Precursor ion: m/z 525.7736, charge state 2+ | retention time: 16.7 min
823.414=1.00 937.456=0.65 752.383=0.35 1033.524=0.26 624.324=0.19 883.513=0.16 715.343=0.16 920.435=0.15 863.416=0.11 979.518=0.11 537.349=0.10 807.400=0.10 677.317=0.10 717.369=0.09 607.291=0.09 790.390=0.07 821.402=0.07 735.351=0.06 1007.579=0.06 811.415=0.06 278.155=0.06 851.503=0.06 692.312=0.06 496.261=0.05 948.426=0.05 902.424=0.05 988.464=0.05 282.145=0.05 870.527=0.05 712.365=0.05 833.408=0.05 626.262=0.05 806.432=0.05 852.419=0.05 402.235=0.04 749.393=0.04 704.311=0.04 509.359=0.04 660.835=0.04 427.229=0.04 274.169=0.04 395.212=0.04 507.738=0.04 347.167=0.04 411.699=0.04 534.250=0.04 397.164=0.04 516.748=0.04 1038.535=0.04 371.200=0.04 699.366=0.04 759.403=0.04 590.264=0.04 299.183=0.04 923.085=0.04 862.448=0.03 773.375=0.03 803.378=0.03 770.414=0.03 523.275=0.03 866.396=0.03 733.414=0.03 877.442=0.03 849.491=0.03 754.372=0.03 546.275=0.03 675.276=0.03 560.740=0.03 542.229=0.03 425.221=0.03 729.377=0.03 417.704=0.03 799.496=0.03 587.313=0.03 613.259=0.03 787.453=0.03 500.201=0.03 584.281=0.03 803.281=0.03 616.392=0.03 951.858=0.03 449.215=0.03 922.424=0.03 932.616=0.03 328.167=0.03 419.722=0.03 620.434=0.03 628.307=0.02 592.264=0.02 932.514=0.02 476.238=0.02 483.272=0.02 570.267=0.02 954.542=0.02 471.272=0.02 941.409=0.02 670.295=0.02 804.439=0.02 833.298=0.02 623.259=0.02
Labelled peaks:
mz,ion
823.414,y7
937.456,y8
752.383,y6
624.324,y5
920.435,y8-17
607.291,y5-17
735.351,y6-17
278.155,y2
496.261,y4
282.145,b3-17
427.229,b4
425.221,y3
Call: LNAQQAFMK, 0.99
Molecular formula: C46H75N13O13S | Neutral mass: 1049.533 Da | Order taken from the database: M8-K9

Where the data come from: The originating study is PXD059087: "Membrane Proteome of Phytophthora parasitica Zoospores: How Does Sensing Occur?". organism=Phytophthora nicotianae. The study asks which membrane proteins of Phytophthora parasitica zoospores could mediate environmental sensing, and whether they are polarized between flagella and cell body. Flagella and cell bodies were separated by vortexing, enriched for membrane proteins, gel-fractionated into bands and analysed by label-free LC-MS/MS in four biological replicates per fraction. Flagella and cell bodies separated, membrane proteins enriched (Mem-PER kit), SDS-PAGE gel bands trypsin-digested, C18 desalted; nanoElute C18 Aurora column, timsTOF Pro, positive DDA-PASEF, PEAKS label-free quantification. Conditions of this sample: material: zoospore flagella membrane fraction; time: zoospore stage; medium: V8 liquid medium, then 2% water agar for 7 days, zoospores released in water; extract: membrane-enriched (Mem-PER), SDS-PAGE gel band in-gel tryptic digest. The digest was prepared with trypsin. Run on timsTOF Pro.